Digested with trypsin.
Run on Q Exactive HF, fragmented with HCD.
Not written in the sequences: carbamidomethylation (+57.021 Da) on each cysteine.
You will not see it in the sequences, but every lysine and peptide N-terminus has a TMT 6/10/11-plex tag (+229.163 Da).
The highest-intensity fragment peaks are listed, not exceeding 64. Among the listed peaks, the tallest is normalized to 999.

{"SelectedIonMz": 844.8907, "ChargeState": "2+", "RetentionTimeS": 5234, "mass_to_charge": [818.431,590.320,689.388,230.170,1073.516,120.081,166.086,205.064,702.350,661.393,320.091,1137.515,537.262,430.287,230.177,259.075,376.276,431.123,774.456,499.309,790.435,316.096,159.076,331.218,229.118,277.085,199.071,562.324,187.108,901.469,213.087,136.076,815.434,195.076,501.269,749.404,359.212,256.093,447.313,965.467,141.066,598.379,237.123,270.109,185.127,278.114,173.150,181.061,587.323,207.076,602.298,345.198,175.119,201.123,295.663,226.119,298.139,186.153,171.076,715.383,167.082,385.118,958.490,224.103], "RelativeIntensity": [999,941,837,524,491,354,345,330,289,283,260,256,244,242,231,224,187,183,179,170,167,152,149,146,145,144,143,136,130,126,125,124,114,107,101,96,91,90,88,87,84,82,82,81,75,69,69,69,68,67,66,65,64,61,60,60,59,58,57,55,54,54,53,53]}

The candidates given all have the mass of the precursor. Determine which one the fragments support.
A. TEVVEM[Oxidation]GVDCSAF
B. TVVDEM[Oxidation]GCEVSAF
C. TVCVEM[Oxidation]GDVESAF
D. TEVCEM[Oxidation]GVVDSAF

C

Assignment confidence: very strong
Peaks accounted for: imm(F) (120.081), y1 (166.086), tag ion (230.170), y2 (237.123), M[Oxidation]GD internal (320.091), b1 (331.218), b2 (430.287), a3 (562.324), b3 (590.320), a4 (661.393), b4 (689.388), a5 (790.435), b5 (818.431), b6-CH4SO (901.469), b7-CH4SO (958.490), b6 (965.467), b8-CH4SO (1073.516), b8 (1137.515)